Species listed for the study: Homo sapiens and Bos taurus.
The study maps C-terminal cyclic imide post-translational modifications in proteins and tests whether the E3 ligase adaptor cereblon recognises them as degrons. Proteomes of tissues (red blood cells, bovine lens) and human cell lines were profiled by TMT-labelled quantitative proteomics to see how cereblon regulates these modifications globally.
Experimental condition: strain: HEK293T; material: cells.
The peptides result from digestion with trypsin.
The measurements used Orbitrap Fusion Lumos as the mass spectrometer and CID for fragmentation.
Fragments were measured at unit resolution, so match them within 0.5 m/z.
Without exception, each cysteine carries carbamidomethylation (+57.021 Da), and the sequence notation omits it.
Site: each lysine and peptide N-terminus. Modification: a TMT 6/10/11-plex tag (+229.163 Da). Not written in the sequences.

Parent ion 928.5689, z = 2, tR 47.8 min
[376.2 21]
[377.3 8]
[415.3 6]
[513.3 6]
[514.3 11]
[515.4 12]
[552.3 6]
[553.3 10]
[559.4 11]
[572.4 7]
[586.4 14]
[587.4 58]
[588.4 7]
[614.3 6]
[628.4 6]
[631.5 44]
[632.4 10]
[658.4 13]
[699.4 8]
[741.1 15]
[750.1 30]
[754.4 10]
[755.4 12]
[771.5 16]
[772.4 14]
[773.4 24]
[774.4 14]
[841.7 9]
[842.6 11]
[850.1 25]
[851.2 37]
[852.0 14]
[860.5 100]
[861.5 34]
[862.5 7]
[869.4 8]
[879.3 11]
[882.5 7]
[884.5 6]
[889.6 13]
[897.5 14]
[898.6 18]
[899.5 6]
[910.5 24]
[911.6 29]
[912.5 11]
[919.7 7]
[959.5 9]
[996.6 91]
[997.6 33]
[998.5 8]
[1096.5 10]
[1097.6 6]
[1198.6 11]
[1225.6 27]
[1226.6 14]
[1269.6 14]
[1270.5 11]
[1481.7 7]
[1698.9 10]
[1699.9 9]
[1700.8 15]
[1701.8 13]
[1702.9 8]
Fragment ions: 376.2: y1, 514.3: y2-H2O, 515.4: y2-NH3, 559.4: a1, 587.4: b1, 588.4: b1 M+1, 614.3: y3-NH3, 631.5: y3, 632.4: y3 M+1, 658.4: b2, 741.1: b9 2+, 842.6: b4-H2O, 860.5: b4, 861.5: b4 M+1, 897.5: y5, 919.7: precursor-H2O 2+, 959.5: b5, 996.6: y6, 997.6: y6 M+1, 1096.5: b6, 1097.6: b6 M+1, 1198.6: y8, 1225.6: b7, 1226.6: b7 M+1, 1269.6: y9, 1270.5: y9 M+1
Peptide call: KASDVHEVRK (prob. 99%)
Calculated monoisotopic mass: 1855.1248 Da
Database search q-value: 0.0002
Measured neutral mass: 1855.123 Da